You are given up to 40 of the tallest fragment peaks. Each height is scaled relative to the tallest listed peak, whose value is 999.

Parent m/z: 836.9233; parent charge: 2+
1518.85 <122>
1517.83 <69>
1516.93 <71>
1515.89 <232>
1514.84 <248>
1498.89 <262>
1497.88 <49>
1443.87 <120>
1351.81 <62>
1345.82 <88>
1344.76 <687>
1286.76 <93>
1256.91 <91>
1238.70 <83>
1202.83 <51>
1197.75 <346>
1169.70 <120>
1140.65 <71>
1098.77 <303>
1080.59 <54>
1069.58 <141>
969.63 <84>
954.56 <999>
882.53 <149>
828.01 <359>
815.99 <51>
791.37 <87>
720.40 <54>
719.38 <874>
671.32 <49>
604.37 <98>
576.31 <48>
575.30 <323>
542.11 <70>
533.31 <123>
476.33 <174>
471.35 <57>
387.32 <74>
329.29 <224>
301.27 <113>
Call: [TMT6plex]-VFGADYSEASIER [high]
Modified residues: a TMT 6/10/11-plex tag on the N-terminus; Molecular formula: C71[13C]4H114N17[15N]O25; Monoisotopic mass: 1671.8307 Da; Precursor error: +0.8 ppm; Backbone bonds with an ion: 11 of 12; Order not fixed by the main ion series: I11-E12
Ions assigned: y5+ 575.30, y7+ 791.37, y8+ 954.56, y9+ 1069.58, y10+ 1140.65, y11+ 1197.75, y12+ 1344.76, b1+ 329.29, b2+ 476.33, b3+ 533.31, b4+ 604.37, b5+ 719.38, b6+ 882.53, b7+ 969.63, b8+ 1098.77, b9+ 1169.70, b10+ 1256.91, b12+ 1498.89, y7-H2O++ 387.32, b8-H2O+ 1080.59, b10-H2O+ 1238.70, b11-H2O+ 1351.81, a1+ 301.27, p-H2O++ 828.01, y5+ isotope 576.31, b5+ isotope 720.40, y12+ isotope 1345.82

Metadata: The biological source of the sample is Paratrimastix pyriformis. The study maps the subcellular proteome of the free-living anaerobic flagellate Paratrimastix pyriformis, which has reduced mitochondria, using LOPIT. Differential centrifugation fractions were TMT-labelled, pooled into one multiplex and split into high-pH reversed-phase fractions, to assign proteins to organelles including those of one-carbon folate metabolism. Recorded for this sample: material: cells; tmt channels: differential centrifugation subcellular fractions (LOPIT). The peptides result from digestion with trypsin. Instrument = Orbitrap Fusion; fragmentation = CID. Expect fragment mass errors of up to 0.5 m/z.